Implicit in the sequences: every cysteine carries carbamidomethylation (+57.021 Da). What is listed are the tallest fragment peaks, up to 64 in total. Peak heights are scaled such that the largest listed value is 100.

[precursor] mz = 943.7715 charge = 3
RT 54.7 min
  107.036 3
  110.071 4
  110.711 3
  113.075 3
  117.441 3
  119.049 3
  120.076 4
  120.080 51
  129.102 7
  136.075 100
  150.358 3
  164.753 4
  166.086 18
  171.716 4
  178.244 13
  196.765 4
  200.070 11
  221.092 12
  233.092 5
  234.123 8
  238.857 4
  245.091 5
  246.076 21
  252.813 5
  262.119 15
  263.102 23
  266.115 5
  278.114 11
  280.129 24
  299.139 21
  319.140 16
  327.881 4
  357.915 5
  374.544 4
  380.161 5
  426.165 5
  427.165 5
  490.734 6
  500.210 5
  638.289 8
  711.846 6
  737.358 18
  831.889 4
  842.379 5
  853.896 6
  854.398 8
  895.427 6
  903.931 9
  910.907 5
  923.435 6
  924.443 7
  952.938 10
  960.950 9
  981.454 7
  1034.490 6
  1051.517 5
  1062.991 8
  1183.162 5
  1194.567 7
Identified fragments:
y1 +F 166.086
y2 +N 280.129
b6 638.289
b7 +V 737.358
b8 +W 923.435
b9++ +G 490.734
b11 +VN[Deamidated] 1194.567
b13++ +LD 711.846
b16++ +GNN 854.398
b17++ +V 903.931
b18++ +N 960.950
b19++ +F 1034.490
b20++ +G 1062.991
y2-H2O 262.119
y2-NH3 263.102
y3-NH3 426.165
b17-NH3++ 895.427
int. YN 278.114
int. NFG 319.140
imm. H 110.071
imm. F 120.080
imm. Y 136.075
Potential peptides:
#1 ADKDAHVWGVN[Deamidated]LDGNNVNFGVYYNF, moderate
#2 ADKDAHVWGVNLDGN[Deamidated]NVNFGVYYNF, very weak
#3 ADKDAHVWGVNLDGNN[Deamidated]VNFGVYYNF, very weak
Observed mass: 2828.293 Da

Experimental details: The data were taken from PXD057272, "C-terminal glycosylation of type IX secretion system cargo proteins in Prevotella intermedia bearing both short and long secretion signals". Sample from Prevotella intermedia ATCC 25611 = DSM 20706. Sample conditions: strain: ATCC 25611; medium: brain-heart infusion and tryptic soy broth with hemin, vitamin K and cysteine; time: 24 h growth. The proteins were cleaved with trypsin. Measured on Orbitrap Fusion Lumos.